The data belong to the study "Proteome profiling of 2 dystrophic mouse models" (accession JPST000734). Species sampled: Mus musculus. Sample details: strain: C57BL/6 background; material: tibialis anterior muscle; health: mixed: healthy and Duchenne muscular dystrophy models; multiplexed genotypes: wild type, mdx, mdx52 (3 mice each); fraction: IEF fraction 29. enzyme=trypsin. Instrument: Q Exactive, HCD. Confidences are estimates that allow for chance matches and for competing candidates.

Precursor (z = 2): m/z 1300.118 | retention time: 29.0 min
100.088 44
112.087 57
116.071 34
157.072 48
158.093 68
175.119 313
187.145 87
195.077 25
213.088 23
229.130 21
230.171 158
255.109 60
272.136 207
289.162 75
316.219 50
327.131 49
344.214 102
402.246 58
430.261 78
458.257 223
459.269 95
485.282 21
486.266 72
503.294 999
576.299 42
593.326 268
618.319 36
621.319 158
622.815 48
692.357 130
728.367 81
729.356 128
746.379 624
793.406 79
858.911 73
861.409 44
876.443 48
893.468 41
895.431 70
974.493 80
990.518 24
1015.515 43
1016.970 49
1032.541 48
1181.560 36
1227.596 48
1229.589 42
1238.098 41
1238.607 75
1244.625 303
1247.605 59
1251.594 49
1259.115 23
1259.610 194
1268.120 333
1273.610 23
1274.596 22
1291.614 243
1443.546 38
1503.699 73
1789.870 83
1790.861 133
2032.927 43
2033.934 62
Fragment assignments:
  112.087 imm. R-NH3
  158.093 y1-NH3
  175.119 y1
  213.088 internal PD
  230.171 cleaved tag
  272.136 y2-NH3
  289.162 y2
  316.219 a1
  344.214 b1
  402.246 y3
  430.261 a2
  458.257 b2
  485.282 y4-H2O
  486.266 y4-NH3
  503.294 y4
  593.326 a3
  618.319 y5
  621.319 b3
  692.357 b4
  728.367 y6-H2O
  729.356 y6-NH3
  746.379 y6
  793.406 b5
  861.409 y7
  876.443 b6-CH4SO
  974.493 y8
  1032.541 b7-CH4SO
  1244.625 b9-CH4SO
  1268.120 precursor-CH4SO 2+
  1273.610 y11-H2O
  1274.596 y11-NH3
  1291.614 y11
  1503.699 y13
Putative IDs:
1. [TMT6plex]-NNYATM[Oxidation]RPDSTEIDQDTINR | secure
PTMs: a TMT 6/10/11-plex tag on the N-terminus and oxidation on M6 | Elemental formula: C103[13C]4H172N31[15N]O41S | Matched intensity: 75% | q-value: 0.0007 | Protein's organism: Mus musculus